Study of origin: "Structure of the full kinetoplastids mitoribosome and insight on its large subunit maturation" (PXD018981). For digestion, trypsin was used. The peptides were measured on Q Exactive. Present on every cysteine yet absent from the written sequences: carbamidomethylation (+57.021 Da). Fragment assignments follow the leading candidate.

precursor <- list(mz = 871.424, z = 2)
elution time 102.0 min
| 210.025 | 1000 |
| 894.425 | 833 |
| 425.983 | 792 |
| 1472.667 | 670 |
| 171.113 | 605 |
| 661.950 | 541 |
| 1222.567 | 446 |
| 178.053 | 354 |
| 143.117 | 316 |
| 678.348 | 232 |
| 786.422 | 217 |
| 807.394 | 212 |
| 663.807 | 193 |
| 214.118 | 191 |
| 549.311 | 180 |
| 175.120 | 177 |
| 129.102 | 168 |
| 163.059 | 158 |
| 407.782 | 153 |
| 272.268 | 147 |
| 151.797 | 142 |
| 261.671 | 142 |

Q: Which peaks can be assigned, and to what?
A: {"y1 +R": 175.120, "y5": 549.311, "y6 +E": 678.348, "y7 +E": 807.394, "y8 +S": 894.425, "y11 +DNV": 1222.567, "y13 +SY": 1472.667, "b2 +AV": 171.113, "a2": 143.117, "NV internal": 214.118}

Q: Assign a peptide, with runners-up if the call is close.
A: AVVSYDNVSEEGFVAR (99%)

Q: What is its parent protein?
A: dihydrolipoyllysine-residue acetyltransferase (ECC02_005820, A0A7J6Y4U5, Trypanosoma cruzi), residues 64 to 79 (not unique: other genes encoding it, 3).

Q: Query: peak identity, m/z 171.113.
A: That peak, m/z 171.113, is b2: the first 2 residues (AV), charge 1+.

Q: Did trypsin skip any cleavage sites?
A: Missed cleavages: none.